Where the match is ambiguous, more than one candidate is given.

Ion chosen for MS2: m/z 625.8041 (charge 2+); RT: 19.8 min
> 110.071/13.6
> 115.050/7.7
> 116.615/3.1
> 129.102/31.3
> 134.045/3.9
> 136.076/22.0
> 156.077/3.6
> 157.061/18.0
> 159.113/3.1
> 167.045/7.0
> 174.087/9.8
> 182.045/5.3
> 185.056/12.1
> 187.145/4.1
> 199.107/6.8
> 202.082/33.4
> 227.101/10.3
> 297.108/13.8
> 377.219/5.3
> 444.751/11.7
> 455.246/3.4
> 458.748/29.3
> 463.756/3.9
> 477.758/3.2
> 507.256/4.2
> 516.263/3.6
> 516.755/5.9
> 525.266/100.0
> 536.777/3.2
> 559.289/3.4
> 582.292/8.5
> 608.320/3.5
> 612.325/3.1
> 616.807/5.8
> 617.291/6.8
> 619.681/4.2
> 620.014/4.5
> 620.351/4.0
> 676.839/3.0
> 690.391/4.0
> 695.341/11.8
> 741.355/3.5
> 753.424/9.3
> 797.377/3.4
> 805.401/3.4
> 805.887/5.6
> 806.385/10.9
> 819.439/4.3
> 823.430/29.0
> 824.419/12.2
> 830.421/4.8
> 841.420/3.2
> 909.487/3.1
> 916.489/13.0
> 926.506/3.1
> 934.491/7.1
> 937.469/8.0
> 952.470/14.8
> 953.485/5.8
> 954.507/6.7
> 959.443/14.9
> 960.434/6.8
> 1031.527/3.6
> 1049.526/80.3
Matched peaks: 134.045 y1, 297.108 y2, 695.341 y5, 823.430 y6, 952.470 y7, 1049.526 y8, 525.266 y8^2, 582.292 y9^2, 202.082 b2, 841.420 b7, 954.507 b8, 477.758 b8^2, 559.289 b9^2, 1031.527 y8-H2O, 516.263 y8-H2O^2, 516.755 y8-NH3^2, 185.056 b2-NH3, 937.469 b8-NH3, 174.087 a2, 926.506 a8, 616.807 precursor-H2O^2, 617.291 precursor-NH3^2, 199.107 PE-CO internal, 227.101 PE internal, 753.424 PEKREL internal, 136.076 Imm-Y
Hits:
1. SNPEKRELYD	99%
PTMs: none
Matched intensity: 60%
Bond coverage: 8 of 9

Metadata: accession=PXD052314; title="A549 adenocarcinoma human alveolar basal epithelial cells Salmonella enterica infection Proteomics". The study's record names Escherichia coli and Homo sapiens. Sample details: strain: A549; material: cells. A protease was not used on the sample before the peptides were measured. Mass spectrometer: Orbitrap Exploris 480. Fragmentation method: HCD.